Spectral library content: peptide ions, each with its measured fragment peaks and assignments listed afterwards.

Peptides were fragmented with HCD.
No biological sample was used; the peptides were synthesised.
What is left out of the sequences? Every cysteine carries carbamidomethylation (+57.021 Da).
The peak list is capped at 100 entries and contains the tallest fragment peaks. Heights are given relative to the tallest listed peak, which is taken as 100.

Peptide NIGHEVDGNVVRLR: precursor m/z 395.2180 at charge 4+
1. 110.072(4) <immonium H>
2. 120.081(5)
3. 129.102(9)
4. 130.086(2)
5. 136.076(3)
6. 141.102(7)
7. 143.118(1) <int IG-CO>
8. 147.113(5)
9. 155.118(4)
10. 157.097(1)
11. 157.134(1)
12. 166.087(4)
13. 167.093(3) <int GH-CO>
14. 171.113(2) <int IG>
15. 173.128(2)
16. 175.119(3) <y(1)>
17. 178.061(3)
18. 183.113(7)
19. 184.097(2)
20. 185.164(1)
21. 195.088(13) <int GH>
22. 199.181(6)
23. 200.139(22) <a(2)>
24. 201.124(3)
25. 227.176(2)
26. 228.135(2) <b(2)>
27. 245.642(1)
28. 259.640(7)
29. 260.197(2)
30. 272.190(2) <y(4)^2>
31. 273.637(1)
32. 294.643(8)
33. 319.522(2)
34. 321.725(3) <y(5)^2>
35. 324.130(5) <int GHE>
36. 357.250(1)
37. 357.703(5)
38. 357.951(2)
39. 362.205(13)
40. 362.455(8)
41. 364.701(3)
42. 364.951(2)
43. 366.153(2)
44. 366.863(2)
45. 367.197(2)
46. 367.702(2)
47. 369.204(10)
48. 369.454(8)
49. 378.745(4) <y(6)^2>
50. 382.202(8)
51. 382.452(6)
52. 386.705(29)
53. 386.956(18)
54. 388.162(3)
55. 390.201(2)
56. 390.451(4)
57. 407.256(37) <y(7)^2>
58. 427.277(2) <y(3)-NH3>
59. 431.223(1)
60. 431.906(14) <y(11)^3>
61. 435.272(1)
62. 439.234(20)
63. 442.775(2)
64. 444.909(15)
65. 447.199(1)
66. 448.238(1)
67. 450.236(2)
68. 450.913(100) <y(12)^3>
69. 454.242(5)
70. 455.765(4) <y(8)-H2O^2>
71. 461.231(2)
72. 463.242(2)
73. 464.770(50) <y(8)^2>
74. 469.249(9)
75. 469.763(2)
76. 470.776(1)
77. 478.780(15)
78. 483.579(2)
79. 488.608(15) <y(13)^3>
80. 489.246(7)
81. 489.585(9)
82. 491.936(5)
83. 499.784(1)
84. 507.297(3)
85. 514.305(15) <y(9)^2>
86. 515.271(2)
87. 517.204(6)
88. 526.346(1) <y(4)-NH3>
89. 535.301(1)
90. 535.808(13)
91. 544.802(3)
92. 555.272(4)
93. 563.304(1)
94. 569.821(4) <y(10)-H2O^2>
95. 578.826(38) <y(10)^2>
96. 616.272(1)
97. 634.356(4)
98. 676.372(2)
99. 680.858(1)
100. 691.378(11)
Confidence in the match: confident

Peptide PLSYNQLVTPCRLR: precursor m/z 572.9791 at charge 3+
1. 129.103(2)
2. 175.119(1) <y(1)>
3. 183.150(29) <a(2)>
4. 211.144(16) <b(2)>
5. 212.103(2)
6. 298.177(4) <b(3)>
7. 401.722(2) <y(6)^2>
8. 451.255(2) <y(7)^2>
9. 472.241(2)
10. 507.799(1) <y(8)^2>
11. 566.977(16) <parent-H2O^3>
12. 605.805(5)
13. 628.849(7) <y(10)^2>
14. 710.381(10) <y(11)^2>
15. 744.893(1) <y(12)-H2O^2>
16. 745.391(2) <y(12)-NH3^2>
17. 747.370(1)
18. 753.897(100) <y(12)^2>
19. 801.433(1) <y(13)-H2O^2>
20. 810.439(28) <y(13)^2>
21. 901.504(1) <y(7)>
22. 934.464(2)
Confidence in the match: confident

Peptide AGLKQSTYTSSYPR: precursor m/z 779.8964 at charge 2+
1. 101.101(2)
2. 109.076(2)
3. 110.798(2)
4. 112.247(2)
5. 126.056(2)
6. 126.807(2)
7. 129.102(14)
8. 133.529(4)
9. 135.850(2)
10. 175.119(2) <y(1)>
11. 204.134(5)
12. 239.112(5)
13. 249.672(6)
14. 251.113(5)
15. 258.090(20)
16. 288.205(6)
17. 310.840(4)
18. 370.246(7) <b(4)>
19. 414.486(4)
20. 437.175(13)
21. 458.939(4)
22. 498.301(10) <b(5)>
23. 518.177(7)
24. 521.215(25)
25. 529.776(6)
26. 532.723(5)
27. 557.724(5)
28. 585.331(6) <b(6)>
29. 601.334(4)
30. 609.304(5) <y(5)>
31. 612.647(4)
32. 617.212(4)
33. 649.757(100)
34. 659.328(13) <y(11)^2>
35. 714.566(5)
36. 715.867(7) <y(12)^2>
37. 720.295(5)
38. 726.800(4)
39. 731.330(6)
40. 738.919(5)
41. 748.331(10)
42. 748.842(11)
43. 750.305(5)
44. 757.829(5)
45. 758.372(5)
46. 770.854(24)
47. 771.331(48)
48. 849.455(5) <b(8)>
49. 873.405(5) <y(7)>
50. 936.179(5)
51. 941.845(5)
52. 969.360(5)
53. 974.444(7) <y(8)>
54. 1037.819(5)
55. 1041.423(27)
56. 1061.499(19) <y(9)>
57. 1122.475(9)
58. 1129.736(5)
59. 1133.377(4)
60. 1189.547(19) <y(10)>
61. 1287.627(5) <b(12)>
62. 1293.145(5)
63. 1554.384(6)
Confidence in the match: confident

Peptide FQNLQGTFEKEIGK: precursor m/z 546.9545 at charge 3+
1. 120.081(35) <immonium F>
2. 129.102(4) <y(1)-H2O>
3. 130.086(1) <y(1)-NH3>
4. 147.113(2) <y(1)>
5. 165.102(14)
6. 183.076(2)
7. 200.103(3)
8. 200.140(3) <int NL-CO>
9. 204.134(4) <y(2)>
10. 228.134(2) <int NL>
11. 242.081(1)
12. 248.139(2) <a(2)>
13. 259.108(8) <b(2)-NH3>
14. 274.119(6)
15. 276.134(27) <b(2)>
16. 284.103(1)
17. 302.114(4)
18. 310.195(2)
19. 317.219(3) <y(3)>
20. 332.229(1)
21. 356.193(3) <int QNL>
22. 390.177(4) <b(3)>
23. 425.737(2) <y(7)^2>
24. 446.259(2) <y(4)>
25. 447.257(1)
26. 476.262(1) <y(8)^2>
27. 491.926(2)
28. 492.261(3)
29. 497.932(2) <y(13)^3>
30. 503.261(2) <b(4)>
31. 504.772(7) <y(9)^2>
32. 513.281(4)
33. 515.618(2)
34. 534.631(4)
35. 535.274(7)
36. 535.607(8)
37. 540.306(4)
38. 540.593(1)
39. 540.959(2)
40. 541.280(32) <parent-NH3^3>
41. 559.796(4) <y(10)-H2O^2>
42. 560.290(6) <y(10)-NH3^2>
43. 568.801(10) <y(10)^2>
44. 574.355(2) <y(5)>
45. 579.316(1)
46. 579.817(2)
47. 588.325(2)
48. 606.306(1)
49. 619.381(5)
50. 625.342(14) <y(11)^2>
51. 630.335(2)
52. 635.335(3)
53. 659.333(1)
54. 659.830(2)
55. 661.821(1) <b(11)^2>
56. 664.848(1)
57. 665.343(1)
58. 667.840(4)
59. 668.341(16)
60. 673.359(4) <y(12)-H2O^2>
61. 673.853(8) <y(12)-NH3^2>
62. 682.365(100) <y(12)^2>
63. 687.846(1)
64. 703.400(2) <y(6)>
65. 711.876(1)
66. 718.261(1)
67. 718.911(3)
68. 719.263(1)
69. 719.411(19)
70. 728.876(1)
71. 729.370(1)
72. 737.394(2) <y(13)-H2O^2>
73. 737.882(17)
74. 746.395(16) <y(13)^2>
75. 751.880(5)
76. 766.871(1)
77. 774.927(3)
78. 790.936(4)
79. 805.445(2)
80. 806.445(3)
81. 831.392(1)
82. 850.471(3) <y(7)>
83. 1008.537(5) <y(9)>
84. 1136.599(2) <y(10)>
85. 1160.599(1)
Confidence in the match: confident